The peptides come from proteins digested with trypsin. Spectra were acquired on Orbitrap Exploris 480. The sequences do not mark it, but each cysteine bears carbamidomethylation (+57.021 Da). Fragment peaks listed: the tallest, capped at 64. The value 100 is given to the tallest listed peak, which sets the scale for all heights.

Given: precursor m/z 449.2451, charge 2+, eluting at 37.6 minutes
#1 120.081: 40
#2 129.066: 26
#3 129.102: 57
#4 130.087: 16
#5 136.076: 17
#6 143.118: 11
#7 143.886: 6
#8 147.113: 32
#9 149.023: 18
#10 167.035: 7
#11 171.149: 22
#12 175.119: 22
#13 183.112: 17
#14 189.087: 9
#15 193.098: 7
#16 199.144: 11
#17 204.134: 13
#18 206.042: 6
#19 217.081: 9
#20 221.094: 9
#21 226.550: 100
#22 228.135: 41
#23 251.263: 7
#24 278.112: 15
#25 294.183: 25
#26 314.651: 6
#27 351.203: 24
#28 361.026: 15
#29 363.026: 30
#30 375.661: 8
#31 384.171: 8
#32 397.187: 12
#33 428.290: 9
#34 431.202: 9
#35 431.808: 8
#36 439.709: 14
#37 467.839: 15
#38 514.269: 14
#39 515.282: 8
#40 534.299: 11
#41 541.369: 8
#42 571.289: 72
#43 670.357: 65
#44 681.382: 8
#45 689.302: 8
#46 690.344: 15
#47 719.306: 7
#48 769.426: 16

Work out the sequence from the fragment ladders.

Precursor: m/z 449.2451; charge: 2+; neutral mass: 896.476 Da.

The y series is read from the C-terminus and starts from water plus a proton (19.018):
y1 147.113: +128.095 = K
y2 294.183: +147.070 = F
y3 351.203: +57.020 = G
y4 514.269: +163.066 = Y
y5 571.289: +57.020 = G
y6 670.357: +99.068 = V
y7 769.426: +99.069 = V
From: last y ion; to: whole peptide (MH+); difference: 128.06 = a gap consistent with Q, or A + G

b fragments, read from the N-terminus, starting with one proton (1.007):
b ion 129.066: +128.059 = a gap consistent with Q, or A + G
b ion 228.135: +99.069 = V

Result: [128.059 Da]VVGYGFK, incomplete where a mass is shown.

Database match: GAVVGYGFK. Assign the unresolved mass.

Gap 128.059 -> GA (128.059)
Peptide mass: 896.476 Da (calculated).

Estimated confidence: 0.99
Peaks accounted for: y1 = 147.113; y2 = 294.183; y3 = 351.203; y4 = 514.269; y5 = 571.289; y6 = 670.357; y7 = 769.426; b2 = 129.066; b3 = 228.135; y1-H2O = 129.102; y1-NH3 = 130.087; VV-CO internal = 171.149; GY-CO internal = 193.098; VV internal = 199.144; GY internal = 221.094; GYG internal = 278.112; immonium F = 120.081; immonium Y = 136.076